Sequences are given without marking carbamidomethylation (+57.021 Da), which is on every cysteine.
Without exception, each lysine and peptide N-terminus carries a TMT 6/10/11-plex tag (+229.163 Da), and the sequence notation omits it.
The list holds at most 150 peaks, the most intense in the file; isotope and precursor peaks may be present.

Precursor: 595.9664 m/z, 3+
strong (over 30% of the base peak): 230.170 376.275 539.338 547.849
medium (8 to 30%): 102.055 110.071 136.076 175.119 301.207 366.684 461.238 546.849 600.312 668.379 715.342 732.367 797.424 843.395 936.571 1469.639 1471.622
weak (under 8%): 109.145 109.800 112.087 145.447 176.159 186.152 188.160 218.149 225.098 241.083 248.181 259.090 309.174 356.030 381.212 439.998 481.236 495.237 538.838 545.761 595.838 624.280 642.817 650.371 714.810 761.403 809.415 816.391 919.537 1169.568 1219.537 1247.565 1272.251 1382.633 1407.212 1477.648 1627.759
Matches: {"ACRDQEEEYK": "99%"}
Modifications: only the fixed ones
Molecular formula: C69[13C]8H122N18[15N]2O26S
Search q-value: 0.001
Protein: Keratin, type II cytoskeletal 78 (KRT78, Q8N1N4)
Protein's organism: Homo sapiens
Neutral mass: 1784.877 Da
Stretches of unproven order: Q5-E6
Identified fragments:
y1	376.275
y2	539.338
y3	668.379
y4	797.424
b1	301.207
b2	461.238
b3^2+	309.174
b4	732.367
b4^2+	366.684
b6^2+	495.237
b8^2+	624.280
y3-18	650.371
b3-17	600.312
b4-17	715.342
b5-17	843.395
int. EE-18	241.083
int. EE	259.090
immonium E	102.055
immonium R-17	112.087
immonium Y	136.076
whole tag	230.170

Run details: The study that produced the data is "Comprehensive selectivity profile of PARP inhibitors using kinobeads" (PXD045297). Organism of origin: Homo sapiens. Sample details: material: lysate mix of HEK293, K-562, HepG2 cells and placenta; method: kinobeads pull-down, TMT labelled. Protein digestion was performed with trypsin.